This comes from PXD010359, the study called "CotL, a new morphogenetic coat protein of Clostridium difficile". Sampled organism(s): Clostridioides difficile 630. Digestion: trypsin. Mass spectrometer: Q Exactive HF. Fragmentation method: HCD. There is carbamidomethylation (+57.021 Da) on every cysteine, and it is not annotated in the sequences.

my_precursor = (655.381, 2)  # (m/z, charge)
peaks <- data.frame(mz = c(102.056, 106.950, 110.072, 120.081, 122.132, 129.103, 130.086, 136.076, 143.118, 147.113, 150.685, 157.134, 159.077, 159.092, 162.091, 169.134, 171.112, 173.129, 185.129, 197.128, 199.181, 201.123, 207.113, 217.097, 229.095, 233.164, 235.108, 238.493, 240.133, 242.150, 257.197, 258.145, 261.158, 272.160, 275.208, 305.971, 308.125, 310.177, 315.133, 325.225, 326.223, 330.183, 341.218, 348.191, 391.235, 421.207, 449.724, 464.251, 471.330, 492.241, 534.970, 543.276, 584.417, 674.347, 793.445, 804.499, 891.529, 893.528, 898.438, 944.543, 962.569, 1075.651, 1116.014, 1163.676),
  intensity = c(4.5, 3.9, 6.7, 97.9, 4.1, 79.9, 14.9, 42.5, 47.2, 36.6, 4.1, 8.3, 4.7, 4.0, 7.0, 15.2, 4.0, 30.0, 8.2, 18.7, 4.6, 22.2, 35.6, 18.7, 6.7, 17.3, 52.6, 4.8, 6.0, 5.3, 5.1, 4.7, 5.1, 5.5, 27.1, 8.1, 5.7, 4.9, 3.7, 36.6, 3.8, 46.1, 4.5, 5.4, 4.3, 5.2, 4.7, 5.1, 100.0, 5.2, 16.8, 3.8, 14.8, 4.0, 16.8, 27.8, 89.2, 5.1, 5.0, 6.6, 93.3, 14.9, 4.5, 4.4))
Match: FSIASGYLPVKK, very strong, 99%
Mods: none
Molecular formula: C63H100N14O16
Monoisotopic mass: 1308.7442 Da
Backbone bonds with an ion: 8 of 11
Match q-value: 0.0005
Protein: Lipoprotein (CD630_07470, Q189U5)
Protein's organism: Clostridioides difficile
Observed mass: 1308.747 Da
Fragment annotation: imm. F = 120.081; y1-18 = 129.103; y1-17 = 130.086; imm. Y = 136.076; y1 = 147.113; internal-IA-28 = 157.134; internal-AS = 159.077; internal-PV-28 = 169.134; internal-SI-28 = 173.129; internal-IA = 185.129; internal-PV = 197.128; internal-SI = 201.123; a2 = 207.113; b2-18 = 217.097; b2 = 235.108; y2-18 = 257.197; internal-SIA = 272.160; y2 = 275.208; internal-SGY = 308.125; internal-PVK = 325.225; b3-18 = 330.183; b3 = 348.191; internal-SGYL = 421.207; y4 = 471.330; y5 = 584.417; y7 = 804.499; y8 = 891.529; y9 = 962.569; y10 = 1075.651